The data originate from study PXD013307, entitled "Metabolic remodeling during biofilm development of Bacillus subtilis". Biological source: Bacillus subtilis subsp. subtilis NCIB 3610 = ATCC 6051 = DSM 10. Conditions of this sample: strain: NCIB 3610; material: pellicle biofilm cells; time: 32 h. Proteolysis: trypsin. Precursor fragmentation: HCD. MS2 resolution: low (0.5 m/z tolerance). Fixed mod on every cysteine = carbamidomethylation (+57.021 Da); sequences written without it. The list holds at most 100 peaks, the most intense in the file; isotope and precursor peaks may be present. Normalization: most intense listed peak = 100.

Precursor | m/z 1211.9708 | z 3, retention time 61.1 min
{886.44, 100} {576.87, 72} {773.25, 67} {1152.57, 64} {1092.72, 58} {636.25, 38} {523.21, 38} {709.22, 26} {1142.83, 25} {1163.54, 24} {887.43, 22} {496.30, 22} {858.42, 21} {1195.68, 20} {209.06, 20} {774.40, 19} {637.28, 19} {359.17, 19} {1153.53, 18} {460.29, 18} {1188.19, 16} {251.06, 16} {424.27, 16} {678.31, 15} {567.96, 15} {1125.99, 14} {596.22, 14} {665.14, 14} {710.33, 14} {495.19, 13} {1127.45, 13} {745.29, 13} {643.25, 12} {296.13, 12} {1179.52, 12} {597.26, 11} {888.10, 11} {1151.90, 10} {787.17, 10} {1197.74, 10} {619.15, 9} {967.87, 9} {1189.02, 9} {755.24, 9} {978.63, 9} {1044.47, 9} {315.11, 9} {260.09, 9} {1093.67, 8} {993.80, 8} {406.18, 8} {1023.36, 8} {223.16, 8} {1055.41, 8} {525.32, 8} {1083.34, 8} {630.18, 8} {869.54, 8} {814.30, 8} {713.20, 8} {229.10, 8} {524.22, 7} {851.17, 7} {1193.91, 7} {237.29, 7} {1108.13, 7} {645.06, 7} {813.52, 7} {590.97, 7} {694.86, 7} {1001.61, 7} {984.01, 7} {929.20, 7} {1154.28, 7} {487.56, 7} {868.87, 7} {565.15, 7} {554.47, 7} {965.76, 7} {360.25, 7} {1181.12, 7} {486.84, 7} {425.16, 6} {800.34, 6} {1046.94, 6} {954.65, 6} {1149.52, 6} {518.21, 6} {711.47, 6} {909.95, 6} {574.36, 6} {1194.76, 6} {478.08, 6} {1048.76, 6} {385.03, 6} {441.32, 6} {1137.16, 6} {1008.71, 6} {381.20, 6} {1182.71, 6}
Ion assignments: 209.06: b2; 260.09: y2; 296.13: b3; 359.17: y3; 360.25: y3 isotope; 406.18: b4-H2O; 424.27: b4; 495.19: a5; 496.30: y4; 523.21: b5; 524.22: b5 isotope; 636.25: b6; 637.28: b6 isotope; 643.25: y5; 773.25: b7; 774.40: b7 isotope; 813.52: y7; 858.42: a8; 886.44: b8; 887.43: b8 isotope; 1092.72: b28^3+; 1142.83: y29^3+; 1163.54: b30^3+; 1188.19: y20^2+
Peptide matches:
1. AHSQVLHLPLYPSFTLEEQDRVMEGLFHVIK (prob. 99%)
PTMs: none
Monoisotopic mass: 3632.8814 Da
Backbone bonds with an ion: 14 of 30
Species: Bacillus subtilis
Neutral mass: 3632.891 Da
Residues the ladder does not order: A1-H2, P9-Y11, P12-E24, G25-L26